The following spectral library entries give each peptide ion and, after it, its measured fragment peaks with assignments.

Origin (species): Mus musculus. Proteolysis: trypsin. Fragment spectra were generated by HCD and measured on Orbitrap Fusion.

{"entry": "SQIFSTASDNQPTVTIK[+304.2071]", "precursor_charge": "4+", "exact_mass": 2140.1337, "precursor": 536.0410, "mz": [101.071, 105.066, 120.081, 171.113, 173.129, 173.501, 181.061, 181.098, 187.144, 199.072, 199.108, 216.098, 230.078, 230.170, 233.165, 243.110, 261.160, 280.167, 284.162, 299.063, 305.216, 314.660, 317.110, 318.146, 329.183, 341.111, 381.214, 388.289, 399.226, 450.319, 451.322, 476.252, 476.788, 508.342, 564.406, 664.453, 665.455, 764.522, 865.571, 962.623], "rel": [5, 10, 9, 5, 4, 26, 8, 10, 12, 3, 7, 56, 3, 4, 5, 5, 5, 4, 3, 4, 7, 3, 5, 3, 23, 3, 8, 3, 3, 7, 100, 7, 3, 4, 25, 3, 28, 6, 3, 9], "ion": ["immonium Q", "", "immonium F", "int. PT-CO", "", "", "", "int. PT-H2O", "", "b2-NH3", "int. PT", "b2", "int. DN", "", "int. IF-CO", "int. NQ", "int. IF", "", "", "", "whole tag", "", "int. SDN", "", "b3", "", "", "", "int. PTVT", "", "y1", "b4", "", "", "y2", "", "y3", "y4", "y5", "y6"]}
Est. probability: 0.99